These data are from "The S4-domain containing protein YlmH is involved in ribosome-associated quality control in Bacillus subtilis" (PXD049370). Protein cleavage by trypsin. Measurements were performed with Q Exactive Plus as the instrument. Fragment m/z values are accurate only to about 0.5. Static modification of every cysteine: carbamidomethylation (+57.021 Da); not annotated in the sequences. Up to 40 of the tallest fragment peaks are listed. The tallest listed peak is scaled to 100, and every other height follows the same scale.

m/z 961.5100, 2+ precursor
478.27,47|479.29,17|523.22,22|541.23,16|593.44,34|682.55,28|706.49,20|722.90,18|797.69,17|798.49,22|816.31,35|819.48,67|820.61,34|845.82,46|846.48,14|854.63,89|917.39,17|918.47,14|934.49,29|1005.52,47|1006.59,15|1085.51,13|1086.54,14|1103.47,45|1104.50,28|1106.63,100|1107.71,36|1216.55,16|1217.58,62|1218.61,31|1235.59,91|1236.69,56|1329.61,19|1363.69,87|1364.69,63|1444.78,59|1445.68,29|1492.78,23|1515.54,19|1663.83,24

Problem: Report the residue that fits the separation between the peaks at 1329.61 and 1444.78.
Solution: Subtraction gives 115.17, which matches the residue mass of aspartate (D) (115.03).

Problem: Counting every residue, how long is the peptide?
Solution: A total of 17 residues.

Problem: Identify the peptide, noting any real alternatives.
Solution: TINTEKETADILDAFIK
Match probability: 0.99

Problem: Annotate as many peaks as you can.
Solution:
- 478.27: y4
- 593.44: y5
- 706.49: y6
- 819.48: y7
- 934.49: y8
- 1005.52: y9
- 1106.63: y10
- 1235.59: y11
- 1363.69: y12
- 682.55: y12²⁺
- 1492.78: y13
- 797.69: y14²⁺
- 854.63: y15²⁺
- 816.31: b7
- 917.39: b8
- 1103.47: b10
- 1216.55: b11
- 1329.61: b12
- 1444.78: b13
- 722.90: b13²⁺
- 541.23: b5-H2O
- 798.49: b7-H2O
- 1085.51: b10-H2O
- 1086.54: b10-NH3
- 479.29: y4+i
- 820.61: y7+i
- 1006.59: y9+i
- 1104.50: b10+i
- 1107.71: y10+i
- 1236.69: y11+i
- 1364.69: y12+i
- 1445.68: b13+i

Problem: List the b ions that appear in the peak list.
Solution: b7, b8, b10, b11, b12 and b13.

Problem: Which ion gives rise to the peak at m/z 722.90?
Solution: The signal at m/z 722.90 is annotated b13²⁺: the first 13 residues (TINTEKETADILD), charge 2+.

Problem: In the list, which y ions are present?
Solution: y4, y5, y6, y7, y8, y9, y10, y11, y12, y13, y14 and y15.

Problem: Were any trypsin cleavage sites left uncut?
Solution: No cut occurred after K6, so the count is 1.